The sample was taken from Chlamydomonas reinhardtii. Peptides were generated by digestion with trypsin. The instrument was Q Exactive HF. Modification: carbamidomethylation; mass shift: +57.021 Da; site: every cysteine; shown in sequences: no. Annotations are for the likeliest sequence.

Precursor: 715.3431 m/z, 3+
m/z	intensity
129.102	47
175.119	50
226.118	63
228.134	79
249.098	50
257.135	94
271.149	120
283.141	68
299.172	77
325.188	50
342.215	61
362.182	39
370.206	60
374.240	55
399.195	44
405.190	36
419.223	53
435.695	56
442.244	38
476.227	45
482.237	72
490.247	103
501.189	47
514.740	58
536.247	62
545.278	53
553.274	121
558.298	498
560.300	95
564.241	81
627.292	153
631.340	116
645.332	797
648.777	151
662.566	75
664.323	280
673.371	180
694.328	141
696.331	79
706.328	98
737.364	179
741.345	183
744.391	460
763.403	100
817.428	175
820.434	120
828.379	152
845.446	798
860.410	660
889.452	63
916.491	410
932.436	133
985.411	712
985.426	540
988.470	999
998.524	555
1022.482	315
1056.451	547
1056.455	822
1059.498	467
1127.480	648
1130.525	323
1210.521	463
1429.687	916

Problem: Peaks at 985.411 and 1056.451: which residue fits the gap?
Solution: The residue matching the gap of 71.040 is alanine (A), residue mass 71.037.

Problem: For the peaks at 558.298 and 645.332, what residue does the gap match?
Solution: Measured gap 87.034 versus residue mass 87.032: a match to serine (S).

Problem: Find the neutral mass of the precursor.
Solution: The expression (m/z − 1.00728) × 3 evaluates to 2143.007 Da.

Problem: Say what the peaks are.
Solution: 175.119 y1 +R | 558.298 y5 | 645.332 y6 +S | 744.391 y7 +V | 845.446 y8 +T | 916.491 y9 +A | 249.098 b2 +(pyro)-QH | 362.182 b3 +L | 490.247 b4 +Q | 627.292 b5 +H | 741.345 b6 +N | 435.695 b7 2+ +E | 985.411 b8 +D | 1056.451 b9 +A | 1127.480 b10 +A | 564.241 b10 2+ | 1210.521 b11-H2O

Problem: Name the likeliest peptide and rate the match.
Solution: {"(pyro)-QHLQHNEDAATATVSPSAQR": 0.99}
Further peaks fit a co-eluting peptide: GVAAAAGAGGDAGEAVGK, charge 2, m/z 714.86; its peaks: 228.134 b3 | 299.172 b4 | 370.206 b5 | 374.240 y4 | 560.300 y6 | 631.340 y7 | 860.410 y10 | 988.470 y12